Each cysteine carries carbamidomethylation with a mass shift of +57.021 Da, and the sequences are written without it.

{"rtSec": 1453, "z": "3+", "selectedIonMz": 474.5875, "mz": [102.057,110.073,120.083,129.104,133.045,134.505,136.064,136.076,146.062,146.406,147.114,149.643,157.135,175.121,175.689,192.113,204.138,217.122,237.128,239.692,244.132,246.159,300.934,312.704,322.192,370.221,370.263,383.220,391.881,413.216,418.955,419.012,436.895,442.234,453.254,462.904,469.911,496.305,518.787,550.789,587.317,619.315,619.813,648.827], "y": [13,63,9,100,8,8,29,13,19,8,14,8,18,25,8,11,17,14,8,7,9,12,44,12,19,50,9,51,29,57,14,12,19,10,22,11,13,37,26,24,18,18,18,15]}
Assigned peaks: 110.073 is imm. H, 413.216 is y10^3, 383.220 is y3, 370.221 is y6^2, 496.305 is y4, 518.787 is y9-64^2, 175.121 is y1, 550.789 is y9^2, 453.254 is p-64^3, 436.895 is y11^3, 322.192 is b3, 587.317 is y10-64^2, 619.813 is y10^2 isotope, 619.315 is y10^2, 157.135 is a2, 312.704 is y5^2, 246.159 is y2, 192.113 is y3^2
Peptide: LAHM[+15.9949]VDDKIHAR [uncertain]; LAHM[+15.9949]VDDKLHAR [uncertain]
Mass alone cannot separate the I and L versions.
Neutral mass: 1420.741 Da

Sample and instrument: Sample details: material: bacterial cells; medium: meat simulation medium; time: exponential growth phase. The proteins had been digested by trypsin. Fragmentation by HCD; spectra measured on Q Exactive HF-X.